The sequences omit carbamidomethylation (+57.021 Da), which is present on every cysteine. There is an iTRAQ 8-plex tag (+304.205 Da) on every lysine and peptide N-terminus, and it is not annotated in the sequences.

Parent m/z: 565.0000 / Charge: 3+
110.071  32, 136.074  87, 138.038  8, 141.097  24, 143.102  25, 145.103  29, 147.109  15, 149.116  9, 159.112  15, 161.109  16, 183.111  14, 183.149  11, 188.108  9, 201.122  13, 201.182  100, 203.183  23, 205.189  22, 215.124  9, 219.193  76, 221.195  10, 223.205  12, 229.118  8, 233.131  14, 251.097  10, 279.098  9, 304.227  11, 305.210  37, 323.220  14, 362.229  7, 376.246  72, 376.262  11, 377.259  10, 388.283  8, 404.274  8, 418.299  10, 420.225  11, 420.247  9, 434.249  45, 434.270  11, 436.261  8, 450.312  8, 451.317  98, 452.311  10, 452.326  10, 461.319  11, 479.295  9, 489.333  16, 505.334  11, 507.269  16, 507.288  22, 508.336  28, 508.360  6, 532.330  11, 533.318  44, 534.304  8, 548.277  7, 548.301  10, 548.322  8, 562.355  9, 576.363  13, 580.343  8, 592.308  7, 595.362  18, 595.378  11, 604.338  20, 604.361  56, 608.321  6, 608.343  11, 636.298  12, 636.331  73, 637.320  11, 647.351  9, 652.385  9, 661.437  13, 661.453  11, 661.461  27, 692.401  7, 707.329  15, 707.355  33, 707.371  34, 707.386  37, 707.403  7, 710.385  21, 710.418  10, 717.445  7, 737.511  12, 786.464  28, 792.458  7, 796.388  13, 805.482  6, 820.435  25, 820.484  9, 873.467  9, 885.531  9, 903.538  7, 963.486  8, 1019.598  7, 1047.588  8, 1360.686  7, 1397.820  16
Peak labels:
ion	m/z
cleaved tag	305.210
b1+	434.249
y1+	451.317
y1+ isotope	452.326
a2+	505.334
b2+	533.318
a3+	576.363
b3+	604.361
y3+	661.453
b4+	717.445
b5-H2O+	786.464
b6-H2O+	885.531
b6+	903.538
Rank 1: EVAISVEPLK
How sure: almost certain, 99%
Formula: C63[13C]14H133N17[15N]2O22
Monoisotopic mass: 1692.0283 Da
Mass error: -29.6 ppm
Matched intensity: 20%
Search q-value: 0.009
Precursor neutral mass: 1691.978 Da

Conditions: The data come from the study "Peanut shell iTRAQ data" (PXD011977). The sample originates from Arachis hypogaea. Conditions of this sample: run type: fraction series; material: shell; extract: high-pH reversed-phase peptide fraction; itraq channels: mixed treatment conditions. The protease here was trypsin. Acquired on TripleTOF 5600.